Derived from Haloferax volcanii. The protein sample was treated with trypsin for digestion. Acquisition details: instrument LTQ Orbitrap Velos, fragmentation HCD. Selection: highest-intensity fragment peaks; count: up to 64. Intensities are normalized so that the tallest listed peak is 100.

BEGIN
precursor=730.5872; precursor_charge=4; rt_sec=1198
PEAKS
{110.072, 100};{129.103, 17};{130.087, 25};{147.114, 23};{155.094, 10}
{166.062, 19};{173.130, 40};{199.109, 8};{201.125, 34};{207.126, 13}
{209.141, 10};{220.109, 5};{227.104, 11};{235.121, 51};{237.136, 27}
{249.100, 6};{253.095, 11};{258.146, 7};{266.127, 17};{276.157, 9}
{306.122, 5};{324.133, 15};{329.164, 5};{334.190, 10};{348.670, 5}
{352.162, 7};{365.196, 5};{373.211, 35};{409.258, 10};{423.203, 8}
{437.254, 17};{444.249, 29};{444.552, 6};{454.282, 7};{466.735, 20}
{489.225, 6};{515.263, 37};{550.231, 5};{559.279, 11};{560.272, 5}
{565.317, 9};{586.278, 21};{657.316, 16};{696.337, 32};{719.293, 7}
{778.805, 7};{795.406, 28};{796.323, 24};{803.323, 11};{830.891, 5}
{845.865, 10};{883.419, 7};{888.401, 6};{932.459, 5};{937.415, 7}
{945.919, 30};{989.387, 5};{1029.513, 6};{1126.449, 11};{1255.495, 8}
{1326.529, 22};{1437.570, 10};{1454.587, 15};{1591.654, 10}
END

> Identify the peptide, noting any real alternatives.
SLVHQAEHADRSDVDDDPHVHDAPEK (confidence 0.99)

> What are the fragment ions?
imm H 110.072; y1-H2O 129.103; y1-NH3 130.087; y1 147.114; a2 173.130; PE-CO internal 199.109; b2 201.125; PH-CO internal 207.126; VH-CO internal 209.141; PE internal 227.104; PH internal 235.121; VH internal 237.136; HD internal 253.095; y2-H2O 258.146; HQ internal 266.127; y2 276.157; HAD internal 324.133; PHV internal 334.190; y6++ 348.670; VHD internal 352.162; VHQ internal 365.196; y3 373.211; a4 409.258; VHDA internal 423.203; b4 437.254; y4 444.249; b12+++ 444.552; y8++ 466.735; HVHD internal 489.225; y9++ 515.263; y5 559.279; b5 565.317; PHVHD internal 586.278; b12-H2O++ 657.316; y6 696.337; y7 795.406; b15++ 830.891; b16++ 888.401; y8 932.459; b17-NH3++ 937.415; b17++ 945.919; y9 1029.513

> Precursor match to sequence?
m/z calculated: 730.5868. Resulting error: +0.6 ppm.

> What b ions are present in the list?
b2, b4, b5, b12, b15, b16 and b17.